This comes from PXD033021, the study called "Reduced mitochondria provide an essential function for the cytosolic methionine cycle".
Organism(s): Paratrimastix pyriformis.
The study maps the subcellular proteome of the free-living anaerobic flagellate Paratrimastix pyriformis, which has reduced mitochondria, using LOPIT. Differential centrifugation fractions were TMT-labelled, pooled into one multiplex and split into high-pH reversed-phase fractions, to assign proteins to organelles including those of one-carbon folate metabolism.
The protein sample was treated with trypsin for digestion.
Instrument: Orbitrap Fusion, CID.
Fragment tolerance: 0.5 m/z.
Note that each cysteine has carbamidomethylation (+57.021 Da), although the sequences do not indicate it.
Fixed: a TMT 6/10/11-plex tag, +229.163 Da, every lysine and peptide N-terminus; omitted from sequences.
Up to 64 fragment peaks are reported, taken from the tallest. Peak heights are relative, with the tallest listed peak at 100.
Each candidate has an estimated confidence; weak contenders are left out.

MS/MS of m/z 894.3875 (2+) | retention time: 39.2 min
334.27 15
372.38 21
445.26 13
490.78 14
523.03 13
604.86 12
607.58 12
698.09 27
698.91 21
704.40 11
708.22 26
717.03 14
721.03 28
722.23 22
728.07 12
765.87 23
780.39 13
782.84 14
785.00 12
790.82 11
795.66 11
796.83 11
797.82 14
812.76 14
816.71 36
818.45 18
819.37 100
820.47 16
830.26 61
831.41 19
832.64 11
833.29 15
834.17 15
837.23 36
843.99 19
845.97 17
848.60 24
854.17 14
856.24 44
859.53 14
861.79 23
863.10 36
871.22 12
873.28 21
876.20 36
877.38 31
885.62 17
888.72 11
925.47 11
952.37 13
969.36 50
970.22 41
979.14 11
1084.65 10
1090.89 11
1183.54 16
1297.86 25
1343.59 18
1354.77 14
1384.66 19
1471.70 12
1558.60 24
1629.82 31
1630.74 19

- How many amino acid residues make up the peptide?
  Peptide length = 14 residues.

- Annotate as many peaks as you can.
  b5+ = 819.37; y9+ = 969.36; y7+ = 708.22; b10+ = 1384.66; y12+ = 1343.59; precursor-H2O++ = 885.62; y11+ = 1183.54; b5+ iso1 = 820.47; b2+ = 445.26; y9-NH3+ = 952.37; y13+ = 1471.70; b4+ = 704.40

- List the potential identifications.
  SQCVDCTGCSGTAR (0.99)

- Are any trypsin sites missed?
  It has none.